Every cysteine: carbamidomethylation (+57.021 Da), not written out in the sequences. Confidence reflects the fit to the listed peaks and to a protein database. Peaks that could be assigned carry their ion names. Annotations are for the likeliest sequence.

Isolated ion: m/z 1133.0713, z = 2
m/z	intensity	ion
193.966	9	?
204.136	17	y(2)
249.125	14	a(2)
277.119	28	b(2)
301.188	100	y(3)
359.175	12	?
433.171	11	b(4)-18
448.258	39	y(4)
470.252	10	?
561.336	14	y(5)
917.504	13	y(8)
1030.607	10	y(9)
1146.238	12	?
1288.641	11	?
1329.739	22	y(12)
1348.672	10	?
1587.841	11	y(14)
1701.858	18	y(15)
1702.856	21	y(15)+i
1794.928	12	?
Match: FESSINEEGELIQDIIFPGK 99%
PTMs: none
Elemental formula: C102H157N23O35
Share of listed intensity explained: 81%
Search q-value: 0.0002
Neutral mass: 2264.128 Da

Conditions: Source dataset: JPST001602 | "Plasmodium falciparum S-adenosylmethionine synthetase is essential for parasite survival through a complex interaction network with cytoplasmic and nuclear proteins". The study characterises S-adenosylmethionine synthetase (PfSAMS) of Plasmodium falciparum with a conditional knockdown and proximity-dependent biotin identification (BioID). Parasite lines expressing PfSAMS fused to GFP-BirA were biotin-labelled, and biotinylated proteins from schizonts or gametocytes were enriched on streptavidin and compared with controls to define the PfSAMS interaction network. Sample conditions: organism: Plasmodium falciparum; strain: NF54; extract: streptavidin pull-down of biotinylated proteins; method: nanoLC-MS/MS Orbitrap Exploris 480 DDA positive mode. Digestion enzyme: trypsin. How were the ions fragmented? By HCD.